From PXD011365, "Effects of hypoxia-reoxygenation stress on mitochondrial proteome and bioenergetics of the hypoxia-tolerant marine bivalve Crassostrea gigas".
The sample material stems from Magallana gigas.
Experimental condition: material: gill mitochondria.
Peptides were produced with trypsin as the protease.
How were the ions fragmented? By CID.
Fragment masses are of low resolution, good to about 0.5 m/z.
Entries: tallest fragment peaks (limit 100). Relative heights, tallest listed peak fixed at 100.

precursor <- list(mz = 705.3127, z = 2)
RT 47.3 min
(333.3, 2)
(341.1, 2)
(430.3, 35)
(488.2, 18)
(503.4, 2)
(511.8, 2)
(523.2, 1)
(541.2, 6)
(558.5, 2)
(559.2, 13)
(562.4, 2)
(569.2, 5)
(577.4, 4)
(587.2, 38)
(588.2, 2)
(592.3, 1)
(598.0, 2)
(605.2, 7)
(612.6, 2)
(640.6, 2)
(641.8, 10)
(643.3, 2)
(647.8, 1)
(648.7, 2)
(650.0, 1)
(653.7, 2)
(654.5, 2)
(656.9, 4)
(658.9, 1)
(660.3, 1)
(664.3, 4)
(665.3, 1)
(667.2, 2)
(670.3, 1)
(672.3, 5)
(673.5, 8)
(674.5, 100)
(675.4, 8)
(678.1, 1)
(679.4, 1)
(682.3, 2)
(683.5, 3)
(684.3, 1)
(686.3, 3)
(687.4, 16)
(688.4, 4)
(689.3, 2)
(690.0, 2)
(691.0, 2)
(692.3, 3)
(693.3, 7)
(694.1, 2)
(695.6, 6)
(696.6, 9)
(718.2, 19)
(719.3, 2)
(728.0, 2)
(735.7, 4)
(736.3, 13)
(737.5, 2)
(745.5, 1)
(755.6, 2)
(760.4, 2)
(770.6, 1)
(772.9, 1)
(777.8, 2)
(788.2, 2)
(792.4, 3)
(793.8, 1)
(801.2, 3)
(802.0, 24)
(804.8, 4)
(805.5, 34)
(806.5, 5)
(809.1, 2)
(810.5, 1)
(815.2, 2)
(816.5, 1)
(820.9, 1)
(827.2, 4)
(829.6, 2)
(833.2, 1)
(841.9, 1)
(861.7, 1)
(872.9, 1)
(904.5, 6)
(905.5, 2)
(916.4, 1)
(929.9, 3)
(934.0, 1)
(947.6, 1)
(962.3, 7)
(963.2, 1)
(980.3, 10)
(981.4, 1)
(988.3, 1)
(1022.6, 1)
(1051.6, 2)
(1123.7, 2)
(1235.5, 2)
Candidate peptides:
#1 EGGDM[+15.9949]VMPFPSAR (very strong)
Modified residues: oxidation on M5
Molecular formula: C59H92N16O20S2
Calculated monoisotopic mass: 1408.6115 Da
Precursor error: -0.5 ppm
Backbone bonds with an ion: 5 of 12
Observed mass: 1408.611 Da
Peak labels: b4-H2O (341.1), y4 (430.3), b5-H2O (488.2), y5 (577.4), b6-H2O (587.2), b6-H2O M+1 (588.2), b6 (605.2), y6 (674.5), y6 M+1 (675.4), precursor-H2O²⁺ (696.6), b7-H2O (718.2), b7-H2O M+1 (719.3), b7 (736.3), y7 (805.5), y7 M+1 (806.5), y8 (904.5), y8 M+1 (905.5), b9 (980.3), b9 M+1 (981.4)